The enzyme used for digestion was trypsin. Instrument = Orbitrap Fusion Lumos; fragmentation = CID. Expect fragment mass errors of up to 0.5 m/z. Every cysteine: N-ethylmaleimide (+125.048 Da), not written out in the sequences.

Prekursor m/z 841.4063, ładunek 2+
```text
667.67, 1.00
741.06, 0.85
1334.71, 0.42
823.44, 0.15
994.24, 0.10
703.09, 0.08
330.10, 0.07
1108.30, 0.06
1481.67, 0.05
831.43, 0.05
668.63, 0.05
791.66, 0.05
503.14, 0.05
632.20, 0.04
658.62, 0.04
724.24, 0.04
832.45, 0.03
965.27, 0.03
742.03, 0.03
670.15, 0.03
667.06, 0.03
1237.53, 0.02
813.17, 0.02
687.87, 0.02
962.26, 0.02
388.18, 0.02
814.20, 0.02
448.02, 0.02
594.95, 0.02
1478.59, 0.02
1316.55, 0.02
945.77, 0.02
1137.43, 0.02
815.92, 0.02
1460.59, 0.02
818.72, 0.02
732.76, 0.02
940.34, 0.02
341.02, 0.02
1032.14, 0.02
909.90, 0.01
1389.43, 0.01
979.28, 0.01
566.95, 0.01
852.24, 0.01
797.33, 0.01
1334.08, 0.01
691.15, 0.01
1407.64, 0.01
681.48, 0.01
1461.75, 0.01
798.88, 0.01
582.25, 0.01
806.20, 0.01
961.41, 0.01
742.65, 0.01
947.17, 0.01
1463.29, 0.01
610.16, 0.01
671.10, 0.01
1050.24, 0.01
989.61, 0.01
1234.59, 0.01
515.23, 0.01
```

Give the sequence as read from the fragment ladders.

At charge 2+, a precursor m/z of 841.4063 gives a neutral mass of 1680.798 Da.

y series, reading in from the C-terminus, initial value water plus a proton (19.018):
y(n) 388.18: +369.16 = residues not identified by this step
y(n) 503.14: +114.96 = D
y(n) 632.20: +129.06 = E
y(n) 703.09: +70.89 = A
y(n) 831.43: +128.34 = K/Q
y(n) 994.24: +162.81 = Y
y(n) 1108.30: +114.06 = N
y(n) 1237.53: +129.23 = E
y(n) 1334.71: +97.18 = P
y(n) 1481.67: +146.96 = F
Step from the final y ion to the whole peptide (MH+): 200.14 = a mass that would fit A + E, or L/I + S, or T + V

Together the steps give <200.14>FPENY(K/Q)AED<369.16>, with each open stretch written as its mass.

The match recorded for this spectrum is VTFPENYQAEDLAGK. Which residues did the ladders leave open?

Gap 200.14 -> VT (200.116)
Gap 369.16 -> LAGK (369.238)
Total: 1680.800 Da calculated, 1680.798 Da from the precursor.

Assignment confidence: 99%
What each peak is: 388.18 = y4 | 503.14 = y5 | 632.20 = y6 | 703.09 = y7 | 831.43 = y8 | 994.24 = y9 | 1108.30 = y10 | 1237.53 = y11 | 1334.71 = y12 | 667.67 = y12++ | 1481.67 = y13 | 741.06 = y13++ | 791.66 = y14++ | 813.17 = y8-H2O | 330.10 = b3-H2O | 670.15 = b6-H2O | 962.26 = b8-NH3 | 823.44 = a7